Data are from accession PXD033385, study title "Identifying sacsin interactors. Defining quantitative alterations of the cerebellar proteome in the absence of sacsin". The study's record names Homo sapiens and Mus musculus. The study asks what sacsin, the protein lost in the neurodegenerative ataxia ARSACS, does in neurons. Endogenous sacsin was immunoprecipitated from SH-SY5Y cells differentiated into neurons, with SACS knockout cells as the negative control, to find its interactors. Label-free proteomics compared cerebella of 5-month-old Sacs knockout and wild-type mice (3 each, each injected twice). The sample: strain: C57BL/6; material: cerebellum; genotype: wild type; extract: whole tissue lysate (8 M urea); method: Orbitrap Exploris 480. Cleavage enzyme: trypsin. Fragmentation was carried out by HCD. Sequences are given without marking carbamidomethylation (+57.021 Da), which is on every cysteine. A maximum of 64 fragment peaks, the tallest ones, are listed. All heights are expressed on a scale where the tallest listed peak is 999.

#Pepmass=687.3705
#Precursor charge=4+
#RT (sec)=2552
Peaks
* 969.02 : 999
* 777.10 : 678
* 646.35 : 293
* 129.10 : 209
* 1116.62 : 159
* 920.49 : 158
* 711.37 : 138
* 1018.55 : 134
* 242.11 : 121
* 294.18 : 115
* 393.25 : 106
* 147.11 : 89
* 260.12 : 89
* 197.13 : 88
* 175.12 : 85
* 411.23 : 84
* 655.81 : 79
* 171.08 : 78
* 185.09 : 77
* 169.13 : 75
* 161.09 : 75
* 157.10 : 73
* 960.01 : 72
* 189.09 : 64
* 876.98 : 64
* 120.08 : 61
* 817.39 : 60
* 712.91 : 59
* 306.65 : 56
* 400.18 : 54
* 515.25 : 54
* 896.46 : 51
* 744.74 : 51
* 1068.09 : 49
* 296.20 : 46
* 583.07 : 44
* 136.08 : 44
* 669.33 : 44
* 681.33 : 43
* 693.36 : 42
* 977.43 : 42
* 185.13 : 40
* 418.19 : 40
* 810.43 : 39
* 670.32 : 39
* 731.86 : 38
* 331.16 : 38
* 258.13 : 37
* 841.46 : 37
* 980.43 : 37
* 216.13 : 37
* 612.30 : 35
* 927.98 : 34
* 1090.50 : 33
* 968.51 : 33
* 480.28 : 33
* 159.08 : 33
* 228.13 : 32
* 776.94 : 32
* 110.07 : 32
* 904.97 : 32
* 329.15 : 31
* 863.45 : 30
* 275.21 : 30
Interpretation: TSAASPPVVPSAEQPRPIVEEELSKK
Confidence: 99%
Mods: none
Calculated monoisotopic mass: 2745.4549 Da
Error: -0.7 ppm
Bond coverage: 15 of 25
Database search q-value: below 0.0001
Organism: Mus musculus
Precursor neutral mass: 2745.453 Da
Residues whose order the peaks leave open: T1-S2, P15-S24
Assigned peaks: 129.10: y(1)-H2O, 147.11: y(1), 157.10: internal SP-CO, 159.08: internal SA, 161.09: a(2), 169.13: internal PV-CO, 171.08: b(2)-H2O, 185.09: internal SP, 189.09: b(2), 197.13: internal PV, 216.13: internal SK, 242.11: b(3)-H2O, 260.12: b(3), 275.21: y(2), 294.18: internal PPV, 296.20: internal PVV, 329.15: internal AEQ, 331.16: b(4), 393.25: internal PPVV, 400.18: b(5)-H2O, 418.19: b(5), 480.28: internal PVVPS, 515.25: b(6), 612.30: b(7), 646.35: y(17)³⁺, 693.36: b(8)-H2O, 711.37: b(8), 712.91: y(12)²⁺, 744.74: y(20)³⁺, 776.94: y(13)²⁺, 777.10: y(21)³⁺, 810.43: b(9), 841.46: y(14)²⁺, 876.98: y(15)²⁺, 920.49: y(16)²⁺, 960.01: y(17)-H2O²⁺, 969.02: y(17)²⁺, 1018.55: y(18)²⁺, 1068.09: y(19)²⁺, 1116.62: y(20)²⁺